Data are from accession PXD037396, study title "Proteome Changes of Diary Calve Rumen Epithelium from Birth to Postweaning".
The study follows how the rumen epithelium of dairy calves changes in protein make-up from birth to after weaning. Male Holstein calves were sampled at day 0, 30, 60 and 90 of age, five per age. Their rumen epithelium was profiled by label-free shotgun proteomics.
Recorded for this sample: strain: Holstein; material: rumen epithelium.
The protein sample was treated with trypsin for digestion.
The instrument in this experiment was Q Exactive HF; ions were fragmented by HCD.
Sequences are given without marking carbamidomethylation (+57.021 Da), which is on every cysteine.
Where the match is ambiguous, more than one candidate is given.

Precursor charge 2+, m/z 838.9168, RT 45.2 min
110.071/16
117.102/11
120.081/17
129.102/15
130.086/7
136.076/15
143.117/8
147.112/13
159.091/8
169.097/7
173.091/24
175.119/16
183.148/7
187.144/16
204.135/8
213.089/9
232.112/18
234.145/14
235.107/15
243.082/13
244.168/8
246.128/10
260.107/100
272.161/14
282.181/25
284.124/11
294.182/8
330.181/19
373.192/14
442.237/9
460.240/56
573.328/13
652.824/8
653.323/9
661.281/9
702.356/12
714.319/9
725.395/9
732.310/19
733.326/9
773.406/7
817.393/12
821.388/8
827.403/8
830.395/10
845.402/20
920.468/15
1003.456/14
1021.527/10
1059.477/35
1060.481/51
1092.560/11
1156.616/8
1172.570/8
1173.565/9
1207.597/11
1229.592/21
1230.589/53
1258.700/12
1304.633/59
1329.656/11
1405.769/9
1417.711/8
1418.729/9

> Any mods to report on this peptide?
No, there is none to report.

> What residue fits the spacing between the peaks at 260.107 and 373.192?
Spacing 113.085 -> leucine or isoleucine (L/I), residue mass 113.084.

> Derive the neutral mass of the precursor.
1675.819 Da = 2 × (m/z − 1.00728).

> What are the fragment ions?
147.112 is y1 +K; 234.145 is y2 +S; 460.240 is y4 +PE; 573.328 is y5 +L; 773.406 is y7 +EA; 920.468 is y8 +F; 1021.527 is y9 +T; 1092.560 is y10 +A; 1207.597 is y11 +D; 1304.633 is y12 +P; 652.824 is y12(2+); 1417.711 is y13 +L; 260.107 is b2 +VC; 373.192 is b3 +L; 129.102 is y1-H2O; 130.086 is y1-NH3; 442.237 is y4-H2O; 232.112 is a2; 830.395 is precursor-NH3(2+); 282.181 is int ALP; 284.124 is int PDA; 661.281 is int PDATFE; 120.081 is imm(F); 653.323 is y12(2+) iso1

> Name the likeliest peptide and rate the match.
VCLPDATFEALPESK
Match confidence: very high
Apparently also in the isolation window: FSLVGIGGQDLNEGNR, 2+, precursor 838.42. Ions: 175.119 is y1; 235.107 is b2; 702.356 is y6; 1059.477 is y10; 1172.570 is y11; 1229.592 is y12